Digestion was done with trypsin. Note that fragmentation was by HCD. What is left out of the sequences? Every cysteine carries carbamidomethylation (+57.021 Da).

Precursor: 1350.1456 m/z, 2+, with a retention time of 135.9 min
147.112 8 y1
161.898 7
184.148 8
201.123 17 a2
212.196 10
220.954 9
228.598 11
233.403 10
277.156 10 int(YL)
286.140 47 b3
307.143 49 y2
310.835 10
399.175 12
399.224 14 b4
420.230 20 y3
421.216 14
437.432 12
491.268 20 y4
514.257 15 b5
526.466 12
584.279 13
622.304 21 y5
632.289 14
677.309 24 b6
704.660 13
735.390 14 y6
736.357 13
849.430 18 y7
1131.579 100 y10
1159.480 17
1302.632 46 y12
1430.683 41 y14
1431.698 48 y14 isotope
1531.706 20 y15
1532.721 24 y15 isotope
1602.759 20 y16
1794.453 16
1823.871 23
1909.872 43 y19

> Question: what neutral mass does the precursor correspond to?
Evaluating 2 × (m/z − 1.00728) gives 2698.277 Da.

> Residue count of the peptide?
26 amino acid residues.

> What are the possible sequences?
{"DLGLDYLSGYATGAGNPNANLMALCK": "very high, 99%"}